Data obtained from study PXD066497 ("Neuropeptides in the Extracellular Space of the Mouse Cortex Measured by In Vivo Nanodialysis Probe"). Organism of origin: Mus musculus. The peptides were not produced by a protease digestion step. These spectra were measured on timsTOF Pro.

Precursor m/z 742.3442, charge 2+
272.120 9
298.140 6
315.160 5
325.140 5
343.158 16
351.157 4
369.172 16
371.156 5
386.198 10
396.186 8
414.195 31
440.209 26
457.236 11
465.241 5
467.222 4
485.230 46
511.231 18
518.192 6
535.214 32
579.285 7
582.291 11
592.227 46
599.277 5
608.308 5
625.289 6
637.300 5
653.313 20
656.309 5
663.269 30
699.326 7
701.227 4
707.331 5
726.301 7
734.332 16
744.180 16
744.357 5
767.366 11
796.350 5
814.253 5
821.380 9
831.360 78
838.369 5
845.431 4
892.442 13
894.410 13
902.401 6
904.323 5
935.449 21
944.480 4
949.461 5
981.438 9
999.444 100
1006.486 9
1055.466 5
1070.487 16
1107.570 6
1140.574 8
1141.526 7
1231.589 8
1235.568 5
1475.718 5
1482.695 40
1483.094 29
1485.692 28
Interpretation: AEAAAAPAPAAGPGQM(ox)S, probable, 95%; else AEAAAAPAPAAGP(ox)GQMS, outside chance, 5%
Mass error: -2.3 ppm; Cleavages seen: 10 of 16; Neutral mass: 1482.674 Da
Explained peaks, assuming the first: 535.21 (y5), 592.23 (y6), 663.27 (y7), 831.36 (y9), 902.40 (y10), 999.44 (y11), 1070.49 (y12), 1141.53 (y13), 272.12 (b3), 343.16 (b4), 414.20 (b5), 485.23 (b6), 582.29 (b7), 653.31 (b8), 892.44 (b11), 949.46 (b12), 1231.59 (b15), 518.19 (y5-NH3), 935.45 (y11-CH4SO), 981.44 (y11-H2O), 1006.49 (y12-CH4SO), 396.19 (b5-H2O), 467.22 (b6-H2O), 386.20 (a5), 457.24 (a6), 465.24 (internal PAPAAG)